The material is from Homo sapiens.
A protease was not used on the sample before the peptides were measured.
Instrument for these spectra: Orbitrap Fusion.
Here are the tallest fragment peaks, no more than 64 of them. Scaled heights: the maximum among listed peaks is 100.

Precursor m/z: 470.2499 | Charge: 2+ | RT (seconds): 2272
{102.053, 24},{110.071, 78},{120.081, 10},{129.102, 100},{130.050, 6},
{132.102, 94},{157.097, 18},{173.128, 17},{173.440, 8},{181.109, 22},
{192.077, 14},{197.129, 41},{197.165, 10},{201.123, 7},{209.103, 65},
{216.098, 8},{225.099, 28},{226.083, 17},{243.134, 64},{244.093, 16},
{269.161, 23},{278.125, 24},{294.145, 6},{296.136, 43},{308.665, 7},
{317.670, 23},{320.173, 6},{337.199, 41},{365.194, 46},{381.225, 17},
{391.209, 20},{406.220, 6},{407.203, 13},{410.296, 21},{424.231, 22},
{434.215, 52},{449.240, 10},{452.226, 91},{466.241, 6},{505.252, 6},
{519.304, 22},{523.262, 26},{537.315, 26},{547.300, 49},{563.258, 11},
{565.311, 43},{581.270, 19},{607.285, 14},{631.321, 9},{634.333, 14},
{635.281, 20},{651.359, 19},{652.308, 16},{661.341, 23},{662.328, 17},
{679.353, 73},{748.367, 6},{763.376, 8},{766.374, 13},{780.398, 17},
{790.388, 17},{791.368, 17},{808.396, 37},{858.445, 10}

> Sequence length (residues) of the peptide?
9 residues in total.

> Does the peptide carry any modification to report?
No.

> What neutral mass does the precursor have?
Taking the proton mass 1.00728 off the m/z and then multiplying by 2 gives 938.485 Da.

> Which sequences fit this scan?
GVAHSINEL, 0.99

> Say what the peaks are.
* 110.071 = imm H
* 129.102 = a2
* 132.102 = y1
* 157.097 = b2
* 173.128 = internal SI-28
* 181.109 = internal AH-28
* 201.123 = internal SI
* 209.103 = internal AH
* 216.098 = internal NE-28
* 225.099 = internal HS
* 226.083 = internal NE-18
* 243.134 = y2-18
* 244.093 = internal NE
* 278.125 = internal AHS-18
* 296.136 = internal AHS
* 337.199 = a4
* 365.194 = b4
* 424.231 = a5
* 434.215 = b5-18
* 452.226 = b5
* 537.315 = a6
* 547.300 = b6-18
* 565.311 = b6
* 651.359 = a7
* 661.341 = b7-18
* 662.328 = b7-17
* 679.353 = b7
* 766.374 = y7-17
* 780.398 = a8
* 790.388 = b8-18
* 791.368 = b8-17
* 808.396 = b8

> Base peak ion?
The annotation at m/z 129.102 is a2, which stands for the first 2 residues (GV), charge 1+, minus CO.

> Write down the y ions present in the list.
y1.